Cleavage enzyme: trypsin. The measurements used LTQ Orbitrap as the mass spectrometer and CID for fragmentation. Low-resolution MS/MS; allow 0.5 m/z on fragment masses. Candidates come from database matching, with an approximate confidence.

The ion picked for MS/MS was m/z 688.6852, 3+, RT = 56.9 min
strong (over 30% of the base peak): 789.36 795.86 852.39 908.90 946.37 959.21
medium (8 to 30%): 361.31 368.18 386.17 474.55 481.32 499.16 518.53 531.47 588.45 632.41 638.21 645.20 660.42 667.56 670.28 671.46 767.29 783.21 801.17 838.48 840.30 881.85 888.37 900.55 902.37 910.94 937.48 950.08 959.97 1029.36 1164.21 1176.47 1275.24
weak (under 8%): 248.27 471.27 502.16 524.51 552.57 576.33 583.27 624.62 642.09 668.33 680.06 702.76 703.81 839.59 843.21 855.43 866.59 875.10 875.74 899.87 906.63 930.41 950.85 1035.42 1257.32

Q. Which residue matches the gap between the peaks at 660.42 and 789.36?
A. The match is glutamate (E): gap 128.94, residue mass 129.04.

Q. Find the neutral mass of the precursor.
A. 2063.034 Da, from (m/z − 1.00728) × 3.

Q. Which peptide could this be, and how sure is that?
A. TAAAAIC[+57.0215]AAVEM[+15.9949]VEEGLITK (prob. 99%)

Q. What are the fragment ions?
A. b17++ = 852.39, b18++ = 908.90, b16++ = 795.86, b19++ = 959.21, y18++ = 946.37, y7 = 789.36, y3 = 361.31, b9 = 801.17, y5 = 531.47, y8 = 888.37, b6 = 499.16, y14++ or b9-H2O = 783.21, b15++ = 767.29, y15++ = 840.30, y9++ = 518.53, b11 = 1029.36, y6 = 660.42, y18-H2O++ = 937.48, b12 = 1176.47, b6-H2O = 481.32, y17++ = 910.94, b5 = 386.17, y11++ = 632.41, b13++ = 638.21, b5-H2O = 368.18, a6 = 471.27, y16-H2O++ = 866.59, y2 = 248.27, y16++ = 875.74, b14++ = 702.76, y9 = 1035.42, b18-H2O++ = 899.87

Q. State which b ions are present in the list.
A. b5, b6, b9, b11, b12, b13, b14, b15, b16, b17, b18 and b19.

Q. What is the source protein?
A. Pyruvate, phosphate dikinase (ppdK_1, A0A1F2PIZ1, Acetobacterium wieringae), residues 342 to 361 (not unique: other genes encoding it, 1).

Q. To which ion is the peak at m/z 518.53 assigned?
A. Peak m/z 518.53 -> y9++: the last 9 residues (MVEEGLITK), charge 2+.

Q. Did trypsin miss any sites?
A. Count: 0.